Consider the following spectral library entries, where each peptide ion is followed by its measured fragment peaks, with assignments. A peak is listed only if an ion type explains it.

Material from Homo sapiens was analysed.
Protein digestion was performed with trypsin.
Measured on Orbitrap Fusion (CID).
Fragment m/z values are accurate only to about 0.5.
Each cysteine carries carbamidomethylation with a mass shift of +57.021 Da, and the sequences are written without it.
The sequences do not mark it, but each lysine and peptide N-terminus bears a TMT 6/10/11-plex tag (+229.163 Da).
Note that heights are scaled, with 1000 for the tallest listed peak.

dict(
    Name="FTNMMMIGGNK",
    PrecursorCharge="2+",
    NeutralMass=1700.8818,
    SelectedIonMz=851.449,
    ms2=[(349.17,99,"a1"),(376.28,187,"y1"),(473.33,21,"y2-NH3"),(478.18,97,"b2"),(490.21,91,"y2 or y7²⁺"),(547.34,207,"y3"),(564.30,48,"a3"),(592.22,319,"b3"),(604.35,1000,"y4"),(605.42,81,"y4 isotope"),(695.42,167,"a4"),(717.46,416,"y5"),(723.39,512,"b4"),(831.54,40,"y6-NH3"),(837.42,21,"b5-NH3"),(842.79,692,"precursor-H2O²⁺"),(854.47,167,"b5"),(957.52,48,"a6"),(979.68,395,"y7"),(985.53,799,"b6"),(1070.55,60,"a7"),(1098.68,790,"b7"),(1110.63,222,"y8"),(1155.59,173,"b8"),(1207.61,32,"y9-NH3"),(1212.58,84,"b9"),(1224.81,293,"y9"),(1325.71,438,"y10"),(1326.67,144,"b10"),(1327.63,100,"b10 isotope")]
)
ID confidence: almost certain, 99%

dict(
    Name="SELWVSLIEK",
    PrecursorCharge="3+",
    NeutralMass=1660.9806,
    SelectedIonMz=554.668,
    ms2=[(309.68,26,"y3²⁺"),(376.19,215,"y1"),(377.18,26,"y1 isotope"),(409.93,26,"y5²⁺"),(422.91,40,"b5²⁺"),(457.24,56,"b6-H2O²⁺"),(466.39,33,"b6²⁺"),(487.28,30,"y2-H2O"),(505.28,554,"y2"),(506.35,61,"y2 isotope"),(513.92,618,"b7-H2O²⁺"),(522.95,261,"b7²⁺"),(579.50,1000,"b8²⁺"),(618.41,285,"y3"),(619.54,44,"y3 isotope"),(643.98,296,"b9²⁺"),(745.31,22,"b4"),(818.49,15,"y5"),(844.43,35,"b5"),(845.29,13,"b5 isotope"),(913.45,45,"b6-H2O"),(914.43,17,"b6-H2O isotope"),(931.53,37,"b6"),(1044.63,62,"b7"),(1045.55,24,"b7 isotope")]
)
ID confidence: almost certain, 99%

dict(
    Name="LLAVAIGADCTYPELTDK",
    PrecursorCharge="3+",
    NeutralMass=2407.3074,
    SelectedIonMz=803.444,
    ms2=[(376.29,69,"y1"),(466.39,384,"y6²⁺"),(491.29,118,"y2"),(492.24,19,"y2 isotope"),(547.73,87,"y7²⁺"),(592.40,171,"y3"),(593.37,42,"y3 isotope"),(626.42,74,"b4"),(627.56,15,"b4 isotope"),(658.06,42,"b11²⁺"),(678.35,32,"y9²⁺"),(705.41,70,"y4"),(706.39,20,"y4 isotope"),(730.27,626,"b12-H2O²⁺"),(739.80,116,"b12²⁺"),(810.48,138,"b6"),(811.55,56,"b6 isotope"),(834.45,36,"y5"),(852.55,23,"b14²⁺"),(867.57,22,"b7"),(909.45,117,"b15²⁺"),(913.54,58,"y6-H2O"),(914.44,34,"y6-H2O isotope"),(931.55,1000,"y6"),(932.71,432,"y6 isotope"),(959.84,159,"b16²⁺"),(1053.66,46,"b9"),(1054.67,16,"b9 isotope"),(1094.59,120,"y7"),(1095.65,54,"y7 isotope"),(1314.70,49,"b11"),(1315.75,24,"b11 isotope"),(1459.87,25,"b12-H2O"),(1460.84,19,"b12-H2O isotope"),(1477.81,187,"b12"),(1478.79,147,"b12 isotope")]
)
ID confidence: almost certain, 99%

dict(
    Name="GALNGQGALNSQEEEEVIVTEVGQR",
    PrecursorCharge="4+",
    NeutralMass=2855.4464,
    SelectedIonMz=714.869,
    ms2=[(303.16,175,"y2"),(360.13,477,"y3"),(361.15,89,"y3 isotope"),(441.35,219,"y4-H2O"),(459.19,512,"y4"),(460.28,164,"y4 isotope"),(471.39,160,"b3"),(563.34,74,"b10²⁺"),(585.32,150,"b4"),(588.29,485,"y5"),(689.46,808,"y6"),(788.74,1000,"y7"),(799.58,76,"a7"),(827.54,909,"b7"),(864.73,81,"b15²⁺"),(901.43,136,"y8"),(923.36,333,"y16²⁺"),(980.47,651,"y17²⁺"),(1011.45,71,"b9"),(1015.68,85,"y18²⁺"),(1084.66,67,"b19²⁺")]
)
ID confidence: almost certain, 99%

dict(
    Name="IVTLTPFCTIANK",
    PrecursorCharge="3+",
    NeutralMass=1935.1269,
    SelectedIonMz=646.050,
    ms2=[(376.28,120,"y1"),(377.31,36,"y1 isotope"),(473.24,40,"y2-NH3"),(474.29,14,"y2-NH3 isotope"),(490.28,265,"y2"),(491.35,74,"y2 isotope"),(544.30,108,"y3-NH3"),(545.37,21,"y3-NH3 isotope"),(561.31,517,"y3"),(622.83,83,"b9-H2O²⁺"),(640.11,106,"precursor-H2O³⁺"),(657.40,21,"y4-NH3"),(674.37,70,"y4"),(675.42,27,"y4 isotope"),(679.71,1000,"b10-H2O²⁺"),(688.84,393,"b10²⁺"),(723.77,214,"b11²⁺"),(757.47,135,"b5"),(758.55,79,"b5 isotope")]
)
ID confidence: almost certain, 99%

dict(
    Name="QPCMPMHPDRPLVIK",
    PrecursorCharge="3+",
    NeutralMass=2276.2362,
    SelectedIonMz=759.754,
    ms2=[(330.18,45,"a1"),(358.21,142,"b1"),(359.10,19,"b1 isotope"),(376.35,96,"y1"),(473.41,82,"y10-NH3³⁺ or y10-H2O³⁺"),(478.00,189,"y6²⁺"),(489.35,33,"y2"),(584.10,55,"y8²⁺"),(740.21,99,"b10²⁺"),(798.33,105,"y5"),(954.67,30,"y6"),(955.85,22,"y6 isotope"),(960.85,1000,"y14²⁺"),(974.37,23,"b6"),(1111.50,37,"b7"),(1166.66,34,"y8"),(1167.80,27,"y8 isotope"),(1323.54,51,"b9"),(1324.48,38,"b9 isotope")]
)
ID confidence: almost certain, 99%